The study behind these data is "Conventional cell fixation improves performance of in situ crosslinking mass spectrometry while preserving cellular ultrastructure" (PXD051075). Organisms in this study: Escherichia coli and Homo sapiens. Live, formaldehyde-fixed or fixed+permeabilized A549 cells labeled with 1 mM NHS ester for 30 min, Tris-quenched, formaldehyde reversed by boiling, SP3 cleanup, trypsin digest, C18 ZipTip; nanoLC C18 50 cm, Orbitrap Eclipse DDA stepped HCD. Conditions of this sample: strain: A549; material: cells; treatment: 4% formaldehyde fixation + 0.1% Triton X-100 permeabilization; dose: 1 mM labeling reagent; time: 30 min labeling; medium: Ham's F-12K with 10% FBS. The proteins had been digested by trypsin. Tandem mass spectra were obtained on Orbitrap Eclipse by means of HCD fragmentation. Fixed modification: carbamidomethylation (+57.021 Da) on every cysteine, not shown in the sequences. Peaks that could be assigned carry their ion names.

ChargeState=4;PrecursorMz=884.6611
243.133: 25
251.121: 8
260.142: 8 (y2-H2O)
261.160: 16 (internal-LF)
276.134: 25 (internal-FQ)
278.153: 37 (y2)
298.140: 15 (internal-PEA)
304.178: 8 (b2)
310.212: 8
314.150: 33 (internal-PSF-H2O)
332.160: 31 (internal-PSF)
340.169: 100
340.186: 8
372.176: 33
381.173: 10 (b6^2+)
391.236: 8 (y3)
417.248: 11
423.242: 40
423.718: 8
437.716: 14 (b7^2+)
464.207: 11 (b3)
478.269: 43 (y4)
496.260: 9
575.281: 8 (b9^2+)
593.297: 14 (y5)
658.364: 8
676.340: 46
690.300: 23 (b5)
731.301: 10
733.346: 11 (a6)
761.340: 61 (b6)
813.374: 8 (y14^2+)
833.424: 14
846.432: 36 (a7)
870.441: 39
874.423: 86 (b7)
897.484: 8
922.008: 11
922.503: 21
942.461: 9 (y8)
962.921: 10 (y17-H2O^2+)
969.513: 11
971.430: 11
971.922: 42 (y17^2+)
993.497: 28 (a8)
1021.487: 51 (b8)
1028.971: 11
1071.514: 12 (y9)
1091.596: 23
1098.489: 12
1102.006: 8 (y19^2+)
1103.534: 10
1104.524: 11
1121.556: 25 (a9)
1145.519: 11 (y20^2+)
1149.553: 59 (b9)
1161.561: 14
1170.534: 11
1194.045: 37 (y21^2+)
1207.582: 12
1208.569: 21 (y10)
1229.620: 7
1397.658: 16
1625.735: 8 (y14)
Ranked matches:
  FRCPEALFQPSFLGMESCGIHETTFN[+0.9840]SIMK 99%
Precursor error: +2.0 ppm
Explained intensity: 60%
Bond coverage: 18 of 29
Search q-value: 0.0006
Measured neutral mass: 3534.615 Da
Order taken from the database: F1-R2, P4-E5, F12-L13, G14-E16, S17-I20, T23-F25, M29-K30